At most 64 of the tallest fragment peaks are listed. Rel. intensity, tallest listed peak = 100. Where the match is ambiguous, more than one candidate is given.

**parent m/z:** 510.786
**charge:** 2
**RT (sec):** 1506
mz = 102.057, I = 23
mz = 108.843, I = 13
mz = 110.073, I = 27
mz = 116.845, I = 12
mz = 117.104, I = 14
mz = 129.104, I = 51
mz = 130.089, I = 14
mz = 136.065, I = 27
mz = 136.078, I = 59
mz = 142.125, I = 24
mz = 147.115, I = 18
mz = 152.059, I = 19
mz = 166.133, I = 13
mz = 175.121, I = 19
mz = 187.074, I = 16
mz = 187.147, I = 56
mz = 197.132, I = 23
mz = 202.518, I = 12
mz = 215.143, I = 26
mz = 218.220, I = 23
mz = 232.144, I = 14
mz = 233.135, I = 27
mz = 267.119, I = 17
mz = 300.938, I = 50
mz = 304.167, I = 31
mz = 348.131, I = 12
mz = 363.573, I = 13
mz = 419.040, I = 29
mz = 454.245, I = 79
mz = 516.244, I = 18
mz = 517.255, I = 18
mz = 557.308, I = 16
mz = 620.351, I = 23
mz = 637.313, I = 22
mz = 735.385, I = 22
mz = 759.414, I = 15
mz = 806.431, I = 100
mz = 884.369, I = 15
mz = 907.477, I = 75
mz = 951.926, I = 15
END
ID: ITADRYPGK, 99%
Formula: C45H73N13O14; Theoretical neutral mass: 1019.5400 Da; Matched intensity: 51%; Bonds covered: 6 of 8; Observed mass: 1019.557 Da; Stretches of unproven order: Y6-G8
Assignments: 806.431 -> y7, 454.245 -> y8(2+), 907.477 -> y8, 136.078 -> imm(Y), 187.147 -> a2, 129.104 -> y1-18, 215.143 -> b2, 197.132 -> b2-18, 620.351 -> y5, 735.385 -> y6, 147.115 -> y1, 557.308 -> b5, 130.089 -> y1-17

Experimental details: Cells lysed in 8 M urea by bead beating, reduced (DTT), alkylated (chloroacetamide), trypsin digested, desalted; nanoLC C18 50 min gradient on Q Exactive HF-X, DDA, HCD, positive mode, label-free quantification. The protease here was trypsin. Measured on Q Exactive HF-X (HCD).